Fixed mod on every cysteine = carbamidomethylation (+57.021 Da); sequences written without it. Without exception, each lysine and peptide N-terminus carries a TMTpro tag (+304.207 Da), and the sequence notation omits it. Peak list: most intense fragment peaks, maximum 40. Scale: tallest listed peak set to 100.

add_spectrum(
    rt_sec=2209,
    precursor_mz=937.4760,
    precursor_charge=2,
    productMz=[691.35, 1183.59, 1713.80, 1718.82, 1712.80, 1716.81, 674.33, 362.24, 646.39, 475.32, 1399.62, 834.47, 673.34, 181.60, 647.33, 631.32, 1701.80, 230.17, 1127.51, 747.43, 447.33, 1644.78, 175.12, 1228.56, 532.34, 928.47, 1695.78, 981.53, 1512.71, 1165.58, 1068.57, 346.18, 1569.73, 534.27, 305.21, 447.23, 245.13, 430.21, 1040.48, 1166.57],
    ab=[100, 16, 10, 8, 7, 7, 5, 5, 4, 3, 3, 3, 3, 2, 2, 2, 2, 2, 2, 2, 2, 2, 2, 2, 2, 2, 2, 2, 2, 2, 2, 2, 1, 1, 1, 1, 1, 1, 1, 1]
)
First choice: GLGNTSFSDPFTGGGR
Reliability: near certain, 99%
Modifications: only the fixed ones
Error: +4.5 ppm
Protein match: Phospholipase A-2-activating protein (Plaa, P27612)
Residues: 461-476
Protein's organism: Mus musculus
Cleavage: one end was not made by the enzyme
Order not shown by the fragments: P10-F11
Marked peaks: y1 at 175.12 | y4 at 346.18 | y5 at 447.23 | y7 at 691.35 | y10 at 1040.48 | y11 at 1127.51 | y12 at 1228.56 | y14 at 1399.62 | y15 at 1512.71 | b1 at 362.24 | b2 at 475.32 | b3 at 532.34 | b4 at 646.39 | b5 at 747.43 | b6 at 834.47 | b7 at 981.53 | b8 at 1068.57 | b9 at 1183.59 | y5-NH3 at 430.21 | y7-H2O at 673.34 | y7-NH3 at 674.33 | b9-H2O at 1165.58 | b9-NH3 at 1166.57 | a2 at 447.33 | parent-H2O^2+ at 928.47 | PF internal at 245.13 | intact tag at 305.21

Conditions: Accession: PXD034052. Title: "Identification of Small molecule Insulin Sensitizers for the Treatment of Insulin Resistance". The sample comes from Mus musculus. Sample conditions: multiplex: pooled TMTpro-16plex channels of mixed experimental conditions. Proteolysis: trypsin. How were the spectra acquired? On Orbitrap Eclipse, using HCD.